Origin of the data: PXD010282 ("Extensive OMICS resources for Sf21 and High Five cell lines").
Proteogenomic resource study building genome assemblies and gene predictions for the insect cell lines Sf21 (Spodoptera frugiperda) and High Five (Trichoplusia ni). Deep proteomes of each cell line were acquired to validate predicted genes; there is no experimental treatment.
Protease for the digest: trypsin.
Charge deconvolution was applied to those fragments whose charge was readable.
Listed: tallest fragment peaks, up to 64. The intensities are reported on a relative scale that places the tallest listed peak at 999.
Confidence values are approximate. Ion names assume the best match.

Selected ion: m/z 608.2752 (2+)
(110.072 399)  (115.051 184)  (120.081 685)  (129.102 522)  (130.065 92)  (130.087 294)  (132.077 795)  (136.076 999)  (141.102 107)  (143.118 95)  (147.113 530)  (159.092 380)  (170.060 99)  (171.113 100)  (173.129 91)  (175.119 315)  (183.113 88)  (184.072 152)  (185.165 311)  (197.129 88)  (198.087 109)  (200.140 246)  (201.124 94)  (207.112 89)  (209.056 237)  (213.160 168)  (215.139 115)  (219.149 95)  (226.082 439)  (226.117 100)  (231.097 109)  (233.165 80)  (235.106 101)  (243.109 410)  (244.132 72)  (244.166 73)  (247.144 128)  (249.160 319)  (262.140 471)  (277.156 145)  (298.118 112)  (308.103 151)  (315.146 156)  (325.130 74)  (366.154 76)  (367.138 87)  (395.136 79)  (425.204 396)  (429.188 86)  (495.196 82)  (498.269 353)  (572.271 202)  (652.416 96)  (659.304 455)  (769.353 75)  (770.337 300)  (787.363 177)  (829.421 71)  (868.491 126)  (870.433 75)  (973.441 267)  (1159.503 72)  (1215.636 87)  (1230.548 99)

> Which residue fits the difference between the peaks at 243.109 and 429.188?
The two peaks differ by 186.079; this matches tryptophan (W), residue mass 186.079.

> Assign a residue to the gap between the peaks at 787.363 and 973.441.
Measured gap 186.078 versus residue mass 186.079: a match to tryptophan (W).

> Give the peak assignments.
120.081	imm(F)
129.102	y1-H2O
130.087	y1-NH3
136.076	imm(Y)
147.113	y1
159.092	imm(W)
207.112	int. SF-CO
226.082	b2-NH3
235.106	int. SF
243.109	b2
244.132	y2-H2O
262.140	y2
315.146	int. QW
425.204	y3
429.188	b3
572.271	y4
659.304	y5
769.353	y6-H2O
770.337	y6-NH3
787.363	y6
973.441	y7

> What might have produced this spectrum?
NQWQSFYDK, probability 99%

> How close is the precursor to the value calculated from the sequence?
Taking 608.2751 as the calculated m/z, the error equals +0.2 ppm.